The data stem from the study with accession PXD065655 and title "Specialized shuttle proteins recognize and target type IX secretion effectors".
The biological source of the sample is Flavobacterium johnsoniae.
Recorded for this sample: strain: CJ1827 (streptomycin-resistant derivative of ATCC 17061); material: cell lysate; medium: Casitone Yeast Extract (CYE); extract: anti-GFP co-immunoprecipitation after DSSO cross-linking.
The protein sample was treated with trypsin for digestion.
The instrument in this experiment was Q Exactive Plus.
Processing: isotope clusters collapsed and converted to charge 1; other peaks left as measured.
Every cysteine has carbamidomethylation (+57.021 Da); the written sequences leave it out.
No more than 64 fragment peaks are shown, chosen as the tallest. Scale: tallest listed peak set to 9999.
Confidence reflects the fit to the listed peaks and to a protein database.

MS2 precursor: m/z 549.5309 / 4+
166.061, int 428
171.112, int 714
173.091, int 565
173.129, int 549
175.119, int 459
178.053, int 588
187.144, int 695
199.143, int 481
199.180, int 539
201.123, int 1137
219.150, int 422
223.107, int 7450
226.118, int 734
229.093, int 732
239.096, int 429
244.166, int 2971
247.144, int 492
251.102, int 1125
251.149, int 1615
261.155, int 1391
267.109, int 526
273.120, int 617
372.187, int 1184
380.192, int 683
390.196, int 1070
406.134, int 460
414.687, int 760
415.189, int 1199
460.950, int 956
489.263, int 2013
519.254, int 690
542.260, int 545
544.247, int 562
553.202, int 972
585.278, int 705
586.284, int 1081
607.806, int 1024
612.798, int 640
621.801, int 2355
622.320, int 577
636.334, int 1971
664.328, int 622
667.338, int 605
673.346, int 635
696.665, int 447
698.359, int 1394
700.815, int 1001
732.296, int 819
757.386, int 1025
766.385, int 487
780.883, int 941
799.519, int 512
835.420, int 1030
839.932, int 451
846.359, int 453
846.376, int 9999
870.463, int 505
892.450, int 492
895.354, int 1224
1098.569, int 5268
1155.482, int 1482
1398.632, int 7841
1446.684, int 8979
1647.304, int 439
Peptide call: IHEHDGTRPQAFGIFVENK
Certainty: very high
Alternative assignments: none
Mods: none | Molecular formula: C98H147N29O29 | Error: +1.2 ppm | Cleavages seen: 10 of 18 | Measured neutral mass: 2194.094 Da
Labelled peaks: y2 = 261.155 | y3 = 390.196 | y4 = 489.263 | y5 = 636.334 | y15^2+ = 839.932 | b2 = 251.149 | b3 = 380.192 | b10^2+ = 586.284 | b11^2+ = 621.801 | b13 = 1446.684 | y3-H2O = 372.187 | b11-H2O^2+ = 612.798